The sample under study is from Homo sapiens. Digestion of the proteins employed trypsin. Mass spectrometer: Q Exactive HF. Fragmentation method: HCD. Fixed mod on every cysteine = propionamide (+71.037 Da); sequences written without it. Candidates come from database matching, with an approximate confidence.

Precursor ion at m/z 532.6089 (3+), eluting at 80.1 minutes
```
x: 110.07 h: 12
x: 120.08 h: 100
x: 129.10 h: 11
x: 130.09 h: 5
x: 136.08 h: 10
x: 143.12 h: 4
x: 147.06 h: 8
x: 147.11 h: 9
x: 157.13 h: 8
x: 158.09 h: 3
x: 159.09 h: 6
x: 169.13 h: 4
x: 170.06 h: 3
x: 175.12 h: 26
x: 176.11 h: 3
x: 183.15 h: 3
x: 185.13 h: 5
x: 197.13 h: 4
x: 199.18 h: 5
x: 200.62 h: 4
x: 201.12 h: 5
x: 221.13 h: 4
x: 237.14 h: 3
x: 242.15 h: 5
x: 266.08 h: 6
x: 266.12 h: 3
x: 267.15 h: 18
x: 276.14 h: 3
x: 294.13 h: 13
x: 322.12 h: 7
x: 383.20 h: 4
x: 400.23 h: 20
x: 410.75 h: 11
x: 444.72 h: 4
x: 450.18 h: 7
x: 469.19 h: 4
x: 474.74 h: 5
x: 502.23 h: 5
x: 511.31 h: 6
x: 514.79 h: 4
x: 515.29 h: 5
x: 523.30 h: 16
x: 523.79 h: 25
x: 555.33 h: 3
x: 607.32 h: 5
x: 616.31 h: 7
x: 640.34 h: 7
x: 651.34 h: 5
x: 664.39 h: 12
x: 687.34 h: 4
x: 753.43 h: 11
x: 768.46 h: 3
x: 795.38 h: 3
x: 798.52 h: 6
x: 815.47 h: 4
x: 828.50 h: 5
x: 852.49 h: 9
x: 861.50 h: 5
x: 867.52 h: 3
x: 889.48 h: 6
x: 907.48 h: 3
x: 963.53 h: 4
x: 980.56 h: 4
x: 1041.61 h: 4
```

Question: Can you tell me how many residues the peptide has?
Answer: It contains 12 residues.

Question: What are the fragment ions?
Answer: immonium H = 110.07; immonium F = 120.08; y1-18 = 129.10; y1-17 = 130.09; y1 = 147.11; a2 = 267.15; CFQ internal = 450.18; b3 = 469.19; y5 = 640.34; y10^2 = 651.34; y6 = 753.43; y7 = 852.49; y8-17 = 963.53; y8 = 980.56

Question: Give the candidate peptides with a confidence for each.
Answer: FFCFQVLEHQVK [99%]

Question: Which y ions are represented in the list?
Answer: y1, y5, y6, y7, y8 and y10.